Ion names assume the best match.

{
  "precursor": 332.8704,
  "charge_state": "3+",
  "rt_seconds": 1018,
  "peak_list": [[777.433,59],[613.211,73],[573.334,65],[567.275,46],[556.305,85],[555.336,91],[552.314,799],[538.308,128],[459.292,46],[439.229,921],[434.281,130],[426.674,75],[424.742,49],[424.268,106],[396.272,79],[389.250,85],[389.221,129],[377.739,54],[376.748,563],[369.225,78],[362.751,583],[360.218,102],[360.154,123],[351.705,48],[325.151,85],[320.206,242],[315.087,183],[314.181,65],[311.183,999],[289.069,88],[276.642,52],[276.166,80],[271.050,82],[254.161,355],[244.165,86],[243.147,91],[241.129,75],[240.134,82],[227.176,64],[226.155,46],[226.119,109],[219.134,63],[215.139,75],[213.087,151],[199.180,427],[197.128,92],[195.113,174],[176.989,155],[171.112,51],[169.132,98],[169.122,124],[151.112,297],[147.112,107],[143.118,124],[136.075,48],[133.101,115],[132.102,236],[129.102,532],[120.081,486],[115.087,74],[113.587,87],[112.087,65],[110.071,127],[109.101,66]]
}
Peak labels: 132.102 = y1, 459.292 = y4, 573.334 = y5, 254.161 = b2, 311.183 = b3, 424.268 = b4, 538.308 = b5, 369.225 = b7 2+, 556.305 = y5-NH3, 360.218 = b7-H2O 2+, 424.742 = b8-NH3 2+, 396.272 = a4, 314.181 = int NKA, 112.087 = imm. R-NH3
Suggested sequence: RPGLNKAQL (high, 99%)
Mods: none
Formula: C43H77N15O12
Monoisotopic mass: 995.5876 Da
Matched intensity: 22%
Protein match: Histone deacetylase complex subunit SAP30 (SAP30, O75446)
Position in protein: 170-178
Precursor neutral mass: 995.589 Da
Stretches of unproven order: R1-P2, K6-A7

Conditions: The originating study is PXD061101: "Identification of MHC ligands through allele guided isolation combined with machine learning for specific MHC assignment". The origin of the sample is Homo sapiens. Measurement was carried out with no protease digestion. Fragmentation by HCD; spectra measured on Q Exactive.